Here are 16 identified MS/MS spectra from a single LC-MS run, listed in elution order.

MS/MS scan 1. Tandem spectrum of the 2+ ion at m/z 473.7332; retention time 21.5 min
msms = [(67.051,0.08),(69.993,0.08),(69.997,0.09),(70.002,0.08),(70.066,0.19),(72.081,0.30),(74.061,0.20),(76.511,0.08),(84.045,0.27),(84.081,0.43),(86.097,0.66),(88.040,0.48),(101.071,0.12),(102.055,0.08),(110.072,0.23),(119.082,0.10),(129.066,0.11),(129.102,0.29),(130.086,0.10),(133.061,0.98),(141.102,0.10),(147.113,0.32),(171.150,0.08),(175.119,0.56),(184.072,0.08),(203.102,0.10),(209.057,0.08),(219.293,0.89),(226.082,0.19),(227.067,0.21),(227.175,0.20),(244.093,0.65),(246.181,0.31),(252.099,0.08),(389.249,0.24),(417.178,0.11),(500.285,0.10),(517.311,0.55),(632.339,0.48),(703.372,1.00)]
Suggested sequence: DQADQTIR (confidence 99%)
Molecular formula: C37H63N13O16 | Share of listed intensity explained: 50%
Peak labels: 703.372 (y6); 86.097 (L/I immonium); 244.093 (b2); 175.119 (y1); 517.311 (y4); 88.040 (a1); 632.339 (y5); 84.045 (Q-NH3 immonium); 389.249 (y3); 227.067 (b2-NH3); 74.061 (T immonium); 226.082 (b2-H2O); 101.071 (Q immonium); 500.285 (y4-NH3)

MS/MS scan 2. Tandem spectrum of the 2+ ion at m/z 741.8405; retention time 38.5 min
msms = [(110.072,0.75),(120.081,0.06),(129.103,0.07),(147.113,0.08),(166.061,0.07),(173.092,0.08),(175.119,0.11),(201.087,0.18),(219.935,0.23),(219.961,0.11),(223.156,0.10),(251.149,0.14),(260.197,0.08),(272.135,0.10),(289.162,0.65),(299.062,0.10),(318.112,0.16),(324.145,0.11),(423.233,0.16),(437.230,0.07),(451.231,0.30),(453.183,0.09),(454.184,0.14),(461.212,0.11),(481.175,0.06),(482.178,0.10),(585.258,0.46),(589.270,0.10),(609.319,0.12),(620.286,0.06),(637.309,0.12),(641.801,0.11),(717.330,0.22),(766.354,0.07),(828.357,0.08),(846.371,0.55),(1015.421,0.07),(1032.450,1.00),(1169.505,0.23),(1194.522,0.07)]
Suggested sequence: AEIHWEQQGDNR (confidence 99%)
Molecular formula: C62H91N21O22 | Share of listed intensity explained: 81%
Peak labels: 1032.450 (y8); 110.072 (H immonium); 289.162 (y2); 846.371 (y7); 585.258 (y9^2); 451.231 (b4); 1169.505 (y9); 717.330 (y6); 201.087 (b2); 423.233 (a4); 251.149 (int. IH); 609.319 (a5); 637.309 (b5); 324.145 (int. HW); 175.119 (y1); 461.212 (y4); 641.801 (y10^2); 272.135 (y2-NH3); 223.156 (int. IH-CO); 589.270 (y5); 828.357 (y7-H2O); 173.092 (a2); 1194.522 (b10); 1015.421 (y8-NH3); 437.230 (int. IHW); 766.354 (b6)

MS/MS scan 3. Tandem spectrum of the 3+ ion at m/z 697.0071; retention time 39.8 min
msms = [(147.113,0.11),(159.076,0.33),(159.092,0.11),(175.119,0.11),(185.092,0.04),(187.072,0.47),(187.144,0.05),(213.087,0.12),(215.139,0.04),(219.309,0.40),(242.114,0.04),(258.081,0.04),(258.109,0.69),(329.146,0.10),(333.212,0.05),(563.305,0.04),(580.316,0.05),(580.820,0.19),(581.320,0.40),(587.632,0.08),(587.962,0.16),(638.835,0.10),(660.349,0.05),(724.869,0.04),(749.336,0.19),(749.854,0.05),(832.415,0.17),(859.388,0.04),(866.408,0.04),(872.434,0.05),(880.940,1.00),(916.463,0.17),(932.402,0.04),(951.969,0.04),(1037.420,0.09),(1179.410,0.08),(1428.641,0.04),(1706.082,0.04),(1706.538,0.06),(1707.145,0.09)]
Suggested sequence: DAAAPSQETSRPESVTESVK (confidence 90%)
Molecular formula: C85H141N25O36 | Share of listed intensity explained: 56%
Peak labels: 880.940 (y16^2); 258.109 (b3); 187.072 (b2); 159.076 (a2); 832.415 (y15^2); 916.463 (y17^2); 147.113 (y1); 329.146 (b4); 333.212 (y3); 660.349 (y12^2); 872.434 (y16-NH3^2); 185.092 (int. PS); 724.869 (y13^2); 563.305 (y5); 951.969 (y18^2)

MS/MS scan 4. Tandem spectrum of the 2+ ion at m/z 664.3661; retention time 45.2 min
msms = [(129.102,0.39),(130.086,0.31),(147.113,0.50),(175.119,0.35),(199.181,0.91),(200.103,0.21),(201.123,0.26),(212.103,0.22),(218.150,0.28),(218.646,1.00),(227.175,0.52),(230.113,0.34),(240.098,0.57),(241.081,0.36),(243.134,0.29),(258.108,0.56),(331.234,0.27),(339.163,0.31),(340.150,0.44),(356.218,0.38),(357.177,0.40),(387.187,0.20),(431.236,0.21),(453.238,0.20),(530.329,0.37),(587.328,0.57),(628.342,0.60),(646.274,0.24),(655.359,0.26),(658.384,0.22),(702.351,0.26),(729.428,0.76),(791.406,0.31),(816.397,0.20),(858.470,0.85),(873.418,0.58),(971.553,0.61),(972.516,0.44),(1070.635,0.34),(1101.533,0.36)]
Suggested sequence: QEVLEAQAQLAK (confidence 99%)
Molecular formula: C57H98N16O20 | Share of listed intensity explained: 53%
Peak labels: 858.470 (y8); 729.428 (y7); 971.553 (y9); 240.098 (b2-H2O); 258.108 (b2); 147.113 (y1); 340.150 (b3-NH3); 357.177 (b3); 129.102 (y1-H2O); 530.329 (y5); 241.081 (b2-NH3); 230.113 (a2); 339.163 (b3-H2O); 130.086 (y1-NH3); 243.134 (int. LE); 218.150 (y2); 331.234 (y3); 655.359 (p-H2O^2); 201.123 (y2-NH3); 658.384 (y6); 200.103 (int. AQ); 453.238 (b4-NH3)

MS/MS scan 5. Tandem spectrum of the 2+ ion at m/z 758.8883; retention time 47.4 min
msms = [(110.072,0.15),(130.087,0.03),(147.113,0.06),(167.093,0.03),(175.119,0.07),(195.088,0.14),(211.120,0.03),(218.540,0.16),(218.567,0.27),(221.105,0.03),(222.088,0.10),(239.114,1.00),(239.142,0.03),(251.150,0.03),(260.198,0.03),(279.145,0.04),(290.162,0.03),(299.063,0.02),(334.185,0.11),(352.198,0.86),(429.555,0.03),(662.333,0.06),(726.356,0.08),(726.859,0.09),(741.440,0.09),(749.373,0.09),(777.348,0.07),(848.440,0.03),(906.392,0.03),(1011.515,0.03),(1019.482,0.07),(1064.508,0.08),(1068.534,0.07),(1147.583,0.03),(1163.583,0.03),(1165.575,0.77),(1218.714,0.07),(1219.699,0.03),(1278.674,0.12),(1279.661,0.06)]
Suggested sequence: THLPGYVSSADELK (confidence 99%)
Molecular formula: C67H105N17O23 | Share of listed intensity explained: 68%
Peak labels: 239.114 (b2); 352.198 (b3); 1165.575 (y11); 110.072 (H immonium); 1278.674 (y12); 334.185 (b3-H2O); 749.373 (y7); 1068.534 (y10); 147.113 (y1); 662.333 (y6); 848.440 (y8); 130.087 (y1-NH3); 1147.583 (y11-H2O); 211.120 (a2); 260.198 (y2); 251.150 (int. HL); 1011.515 (y9); 221.105 (b2-H2O)

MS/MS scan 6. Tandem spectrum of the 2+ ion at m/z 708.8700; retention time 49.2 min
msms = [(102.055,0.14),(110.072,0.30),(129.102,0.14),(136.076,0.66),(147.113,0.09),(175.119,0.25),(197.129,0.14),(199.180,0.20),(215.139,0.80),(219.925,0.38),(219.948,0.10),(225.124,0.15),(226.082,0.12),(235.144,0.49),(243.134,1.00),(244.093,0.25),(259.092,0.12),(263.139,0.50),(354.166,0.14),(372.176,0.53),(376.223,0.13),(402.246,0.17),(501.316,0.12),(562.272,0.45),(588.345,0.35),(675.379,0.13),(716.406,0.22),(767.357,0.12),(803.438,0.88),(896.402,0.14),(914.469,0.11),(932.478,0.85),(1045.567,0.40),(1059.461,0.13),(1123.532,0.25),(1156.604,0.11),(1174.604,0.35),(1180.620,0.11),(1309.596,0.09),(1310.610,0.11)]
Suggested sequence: LEELESQSVNLR (confidence 99%)
Molecular formula: C59H101N17O23 | Share of listed intensity explained: 57%
Peak labels: 243.134 (b2); 803.438 (y7); 932.478 (y8); 215.139 (a2); 372.176 (b3); 1045.567 (y9); 588.345 (y5); 1174.604 (y10); 175.119 (y1); 716.406 (y6); 402.246 (y3); 225.124 (b2-H2O); 102.055 (E immonium); 354.166 (b3-H2O); 259.092 (int. EE); 501.316 (y4); 914.469 (y8-H2O); 1156.604 (y10-H2O)

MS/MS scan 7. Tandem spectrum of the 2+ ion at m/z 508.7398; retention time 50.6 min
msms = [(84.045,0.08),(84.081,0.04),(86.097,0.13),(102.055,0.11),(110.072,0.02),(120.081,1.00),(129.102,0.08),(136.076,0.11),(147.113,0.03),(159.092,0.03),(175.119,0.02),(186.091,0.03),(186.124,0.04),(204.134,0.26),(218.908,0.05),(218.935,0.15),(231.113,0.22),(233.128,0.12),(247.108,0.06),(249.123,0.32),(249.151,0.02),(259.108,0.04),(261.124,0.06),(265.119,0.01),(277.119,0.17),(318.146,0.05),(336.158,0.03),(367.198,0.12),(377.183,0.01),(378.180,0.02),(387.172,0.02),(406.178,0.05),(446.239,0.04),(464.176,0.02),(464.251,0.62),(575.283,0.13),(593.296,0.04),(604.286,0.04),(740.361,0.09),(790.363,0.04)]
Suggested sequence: EFFEPYGK (confidence 99%)
Molecular formula: C50H65N9O14 | Share of listed intensity explained: 80%
Peak labels: 120.081 (F immonium); 464.251 (y4); 249.123 (a2); 204.134 (y2); 277.119 (b2); 575.283 (y5-H2O); 233.128 (int. PY-CO); 367.198 (y3); 136.076 (Y immonium); 102.055 (a1); 740.361 (y6); 129.102 (y1-H2O); 84.045 (E-H2O immonium); 261.124 (int. PY); 318.146 (int. PYG); 406.178 (b3-H2O); 259.108 (b2-H2O); 446.239 (y4-H2O); 84.081 (K-NH3 immonium); 186.124 (y2-H2O); 593.296 (y5); 147.113 (y1)

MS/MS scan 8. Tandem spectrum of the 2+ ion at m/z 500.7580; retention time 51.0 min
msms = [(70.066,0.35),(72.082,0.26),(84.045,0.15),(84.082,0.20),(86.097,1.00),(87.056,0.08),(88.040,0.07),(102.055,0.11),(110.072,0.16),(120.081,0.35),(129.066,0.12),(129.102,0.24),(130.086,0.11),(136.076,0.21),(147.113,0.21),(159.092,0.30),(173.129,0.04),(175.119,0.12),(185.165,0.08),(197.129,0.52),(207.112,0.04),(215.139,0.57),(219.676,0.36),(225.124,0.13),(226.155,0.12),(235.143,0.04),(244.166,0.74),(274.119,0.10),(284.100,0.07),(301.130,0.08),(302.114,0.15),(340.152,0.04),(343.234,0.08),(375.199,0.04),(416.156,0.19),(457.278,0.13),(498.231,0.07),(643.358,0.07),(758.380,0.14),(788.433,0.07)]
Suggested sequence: EIDWNVPK (confidence 99%)
Molecular formula: C46H69N11O14 | Share of listed intensity explained: 78%
Peak labels: 86.097 (L/I immonium); 244.166 (y2); 215.139 (a2); 197.129 (int. VP); 70.066 (P immonium); 159.092 (W immonium); 72.082 (V immonium); 129.102 (y1-H2O); 147.113 (y1); 84.082 (K-NH3 immonium); 416.156 (int. DWN); 84.045 (E-H2O immonium); 302.114 (int. DW); 758.380 (y6); 457.278 (y4); 225.124 (b2-H2O); 226.155 (y2-H2O); 102.055 (a1); 130.086 (y1-NH3); 274.119 (int. DW-CO); 343.234 (y3); 87.056 (N immonium); 301.130 (int. WN); 643.358 (y5); 88.040 (D immonium); 340.152 (b3-H2O)

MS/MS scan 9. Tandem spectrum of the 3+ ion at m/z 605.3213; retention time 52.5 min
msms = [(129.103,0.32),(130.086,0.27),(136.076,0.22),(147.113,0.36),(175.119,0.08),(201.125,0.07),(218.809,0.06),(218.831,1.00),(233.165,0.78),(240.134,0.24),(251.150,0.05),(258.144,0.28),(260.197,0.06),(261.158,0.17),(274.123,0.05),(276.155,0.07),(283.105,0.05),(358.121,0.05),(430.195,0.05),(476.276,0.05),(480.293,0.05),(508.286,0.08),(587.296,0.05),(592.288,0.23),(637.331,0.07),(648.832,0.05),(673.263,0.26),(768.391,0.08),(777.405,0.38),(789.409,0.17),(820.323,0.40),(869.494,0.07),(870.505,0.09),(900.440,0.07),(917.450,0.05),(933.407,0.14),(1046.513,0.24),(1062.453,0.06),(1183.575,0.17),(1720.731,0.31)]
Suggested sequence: FIGSLLHEQGQGADTIK (confidence 99%)
Molecular formula: C80H128N22O26 | Share of listed intensity explained: 56%
Peak labels: 233.165 (a2); 777.405 (y15^2); 147.113 (y1); 129.103 (y1-H2O); 258.144 (int. IGS); 130.086 (y1-NH3); 1046.513 (y10); 240.134 (int. IGS-H2O); 592.288 (y11^2); 789.409 (y8); 1183.575 (y11); 261.158 (b2); 768.391 (y15-H2O^2); 900.440 (y9-NH3); 201.125 (int. SL); 260.197 (y2); 251.150 (int. LH); 476.276 (y4); 648.832 (y12^2); 587.296 (y6-NH3)

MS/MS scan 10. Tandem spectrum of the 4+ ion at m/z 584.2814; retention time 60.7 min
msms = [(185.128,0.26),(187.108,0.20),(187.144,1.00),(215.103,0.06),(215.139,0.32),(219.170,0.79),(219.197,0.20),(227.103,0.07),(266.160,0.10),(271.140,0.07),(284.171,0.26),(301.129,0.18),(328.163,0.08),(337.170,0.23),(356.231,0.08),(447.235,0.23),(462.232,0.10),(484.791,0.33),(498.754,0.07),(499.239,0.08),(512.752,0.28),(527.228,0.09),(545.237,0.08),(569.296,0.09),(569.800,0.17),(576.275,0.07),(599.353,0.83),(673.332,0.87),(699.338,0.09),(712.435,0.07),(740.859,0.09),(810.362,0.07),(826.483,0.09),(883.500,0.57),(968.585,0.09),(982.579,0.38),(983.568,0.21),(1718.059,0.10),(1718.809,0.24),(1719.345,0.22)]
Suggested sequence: TIVSHYWHLMETYPEYHK (confidence 90%)
Molecular formula: C110H152N26O29S | Share of listed intensity explained: 40%
Peak labels: 187.144 (a2); 673.332 (y5); 215.139 (b2); 512.752 (b8^2); 284.171 (y2); 447.235 (y3); 337.170 (y5^2); 266.160 (y2-H2O); 527.228 (int. PEYH); 740.859 (b12-H2O^2); 699.338 (b11^2); 569.296 (b9^2); 328.163 (y5-H2O^2); 576.275 (y4)

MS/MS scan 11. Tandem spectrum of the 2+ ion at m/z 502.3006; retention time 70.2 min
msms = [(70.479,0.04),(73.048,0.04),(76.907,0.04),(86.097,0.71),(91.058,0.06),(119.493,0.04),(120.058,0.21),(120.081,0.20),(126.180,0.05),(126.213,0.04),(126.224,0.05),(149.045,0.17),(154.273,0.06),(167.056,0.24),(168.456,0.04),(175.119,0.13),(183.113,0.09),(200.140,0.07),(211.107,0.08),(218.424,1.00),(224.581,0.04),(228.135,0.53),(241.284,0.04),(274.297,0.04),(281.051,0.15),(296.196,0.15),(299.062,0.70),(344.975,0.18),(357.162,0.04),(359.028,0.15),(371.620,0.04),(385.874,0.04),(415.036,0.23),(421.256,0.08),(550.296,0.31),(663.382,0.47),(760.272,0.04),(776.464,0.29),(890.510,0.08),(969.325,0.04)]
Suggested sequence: LNILEVFR (confidence 99%)
Molecular formula: C47H78N12O12 | Share of listed intensity explained: 42%
Peak labels: 86.097 (L/I immonium); 228.135 (b2); 663.382 (y5); 550.296 (y4); 776.464 (y6); 120.081 (F immonium); 175.119 (y1); 211.107 (b2-NH3); 890.510 (y7); 421.256 (y3); 200.140 (a2)

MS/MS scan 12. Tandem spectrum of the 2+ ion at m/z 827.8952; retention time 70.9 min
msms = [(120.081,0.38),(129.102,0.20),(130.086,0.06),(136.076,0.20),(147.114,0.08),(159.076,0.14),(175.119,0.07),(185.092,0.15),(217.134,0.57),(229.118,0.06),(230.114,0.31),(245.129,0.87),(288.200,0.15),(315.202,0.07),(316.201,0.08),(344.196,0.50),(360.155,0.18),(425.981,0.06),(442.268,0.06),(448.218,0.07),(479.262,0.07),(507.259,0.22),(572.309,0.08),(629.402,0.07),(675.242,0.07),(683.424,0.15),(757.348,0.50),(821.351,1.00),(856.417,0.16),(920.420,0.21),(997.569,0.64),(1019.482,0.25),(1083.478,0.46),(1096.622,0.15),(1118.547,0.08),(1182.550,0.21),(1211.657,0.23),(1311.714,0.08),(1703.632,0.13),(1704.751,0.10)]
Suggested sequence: IDPFVYVPEM(+15.99)WDK (confidence 99%)
Molecular formula: C79H111N15O22S | Share of listed intensity explained: 54%
Peak labels: 821.351 (y6); 344.196 (int. PFV); 757.348 (y6-CH4SO); 1083.478 (y8); 120.081 (F immonium); 1019.482 (y8-CH4SO); 507.259 (int. PFVY); 1182.550 (y9); 920.420 (y7); 136.076 (Y immonium); 129.102 (y1-H2O); 360.155 (int. DPF); 856.417 (y7-CH4SO); 1118.547 (y9-CH4SO); 147.114 (y1); 572.309 (b5); 675.242 (int. PEM(+15.99)WD); 448.218 (y3); 229.118 (b2); 130.086 (y1-NH3)

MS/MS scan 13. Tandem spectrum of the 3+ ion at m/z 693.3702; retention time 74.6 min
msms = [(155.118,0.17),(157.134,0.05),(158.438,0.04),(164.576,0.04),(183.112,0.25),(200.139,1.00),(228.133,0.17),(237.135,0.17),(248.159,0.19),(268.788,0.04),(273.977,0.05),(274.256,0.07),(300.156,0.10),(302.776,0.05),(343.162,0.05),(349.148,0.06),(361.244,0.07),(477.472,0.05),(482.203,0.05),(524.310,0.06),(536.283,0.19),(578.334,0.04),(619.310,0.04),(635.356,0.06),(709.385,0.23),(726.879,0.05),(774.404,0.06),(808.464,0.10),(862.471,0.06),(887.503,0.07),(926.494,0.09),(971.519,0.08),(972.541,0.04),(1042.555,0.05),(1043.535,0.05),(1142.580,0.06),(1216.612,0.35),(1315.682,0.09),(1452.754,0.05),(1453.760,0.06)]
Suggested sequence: NLDALVHVSSAYVNAYLTK (confidence 99%)
Molecular formula: C94H148N24O29 | Share of listed intensity explained: 66%
Peak labels: 200.139 (a2); 1216.612 (y11); 709.385 (y6); 248.159 (y2); 228.133 (b2); 237.135 (int. VH); 808.464 (y7); 300.156 (int. LDA); 1315.682 (y12); 971.519 (y8); 361.244 (y3); 524.310 (y4); 349.148 (int. NAY); 1453.760 (y13 isotope); 862.471 (b8); 1042.555 (y9); 726.879 (y13^2); 343.162 (b3); 1452.754 (y13)

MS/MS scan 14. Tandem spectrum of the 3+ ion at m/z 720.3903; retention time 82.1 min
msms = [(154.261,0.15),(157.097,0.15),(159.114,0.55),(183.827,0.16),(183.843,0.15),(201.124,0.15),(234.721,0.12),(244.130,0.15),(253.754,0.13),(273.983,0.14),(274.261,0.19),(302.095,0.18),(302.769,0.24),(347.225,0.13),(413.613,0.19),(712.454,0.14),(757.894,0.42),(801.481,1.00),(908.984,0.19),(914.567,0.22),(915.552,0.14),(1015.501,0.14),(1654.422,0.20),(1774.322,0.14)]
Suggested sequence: GVSVDDALFGFHLPPFITVK (confidence 90%)
Molecular formula: C104H155N23O27 | Share of listed intensity explained: 38%
Peak labels: 801.481 (y7); 914.567 (y8); 908.984 (y16^2); 302.095 (int. DDA); 244.130 (b3); 157.097 (b2); 347.225 (y3)

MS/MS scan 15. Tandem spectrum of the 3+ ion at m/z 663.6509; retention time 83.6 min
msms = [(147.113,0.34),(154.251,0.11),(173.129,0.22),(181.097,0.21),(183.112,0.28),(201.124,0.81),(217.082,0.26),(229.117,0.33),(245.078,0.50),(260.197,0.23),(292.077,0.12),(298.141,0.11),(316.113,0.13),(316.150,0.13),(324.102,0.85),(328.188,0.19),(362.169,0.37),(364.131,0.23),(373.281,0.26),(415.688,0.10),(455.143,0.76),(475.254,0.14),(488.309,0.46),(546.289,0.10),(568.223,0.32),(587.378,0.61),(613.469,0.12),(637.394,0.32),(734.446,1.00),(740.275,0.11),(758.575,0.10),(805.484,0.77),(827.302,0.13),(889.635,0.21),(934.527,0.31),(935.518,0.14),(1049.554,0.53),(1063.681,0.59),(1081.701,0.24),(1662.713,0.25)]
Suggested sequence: YC(+57.02)MIGDSLDEAFVDLIK (confidence 99%)
Molecular formula: C88H137N19O29S2 | Share of listed intensity explained: 79%
Peak labels: 734.446 (y6); 324.102 (b2); 201.124 (int. SL); 805.484 (y7); 455.143 (b3); 587.378 (y5); 1049.554 (y9); 245.078 (int. DE); 488.309 (y4); 362.169 (int. FVD); 147.113 (y1); 229.117 (int. LD); 568.223 (b4); 934.527 (y8); 183.112 (int. SL-H2O); 373.281 (y3); 217.082 (int. DE-CO); 260.197 (y2); 173.129 (int. SL-CO); 328.188 (int. VDL); 475.254 (int. FVDL); 827.302 (b7); 316.113 (int. DEA); 316.150 (int. DSL); 292.077 (int. C(+57.02)M); 298.141 (int. DSL-H2O); 740.275 (b6)

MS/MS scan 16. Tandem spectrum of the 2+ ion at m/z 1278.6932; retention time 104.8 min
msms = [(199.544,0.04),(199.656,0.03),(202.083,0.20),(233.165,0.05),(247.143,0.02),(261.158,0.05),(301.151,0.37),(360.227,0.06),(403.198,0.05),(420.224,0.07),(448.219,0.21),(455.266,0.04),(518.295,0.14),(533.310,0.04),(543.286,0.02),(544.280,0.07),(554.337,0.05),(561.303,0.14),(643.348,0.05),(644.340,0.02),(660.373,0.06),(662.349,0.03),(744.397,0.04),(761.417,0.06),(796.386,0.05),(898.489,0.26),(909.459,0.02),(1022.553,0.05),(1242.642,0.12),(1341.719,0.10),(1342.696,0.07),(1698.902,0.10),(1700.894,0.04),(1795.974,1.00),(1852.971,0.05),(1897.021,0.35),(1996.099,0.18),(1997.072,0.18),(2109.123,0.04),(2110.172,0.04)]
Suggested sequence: SNVFIVTPPFIVGYLIYDLTER (confidence 99%)
Molecular formula: C123H186N26O33 | Share of listed intensity explained: 87%
Peak labels: 1795.974 (y15); 301.151 (b3); 1897.021 (y16); 898.489 (y15^2); 448.219 (b4); 202.083 (b2); 1996.099 (y17); 518.295 (y4); 561.303 (b5); 1242.642 (y10); 1698.902 (y14); 1341.719 (y11); 420.224 (a4); 544.280 (b5-NH3); 660.373 (b6); 360.227 (int. VFI); 761.417 (b7); 554.337 (int. PPFIV); 261.158 (int. FI); 233.165 (int. FI-CO); 796.386 (y6); 1022.553 (y8); 643.348 (b6-NH3); 533.310 (a5); 744.397 (b7-NH3); 455.266 (int. PPFI); 662.349 (y11-H2O^2); 247.143 (int. VF); 543.286 (b5-H2O); 909.459 (y7)

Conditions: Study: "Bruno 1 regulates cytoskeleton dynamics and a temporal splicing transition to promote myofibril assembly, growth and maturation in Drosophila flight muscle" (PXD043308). The sample was obtained from Drosophila melanogaster. Sample conditions: material: flight muscle. The digest was prepared with trypsin. Setup: Q Exactive HF, HCD.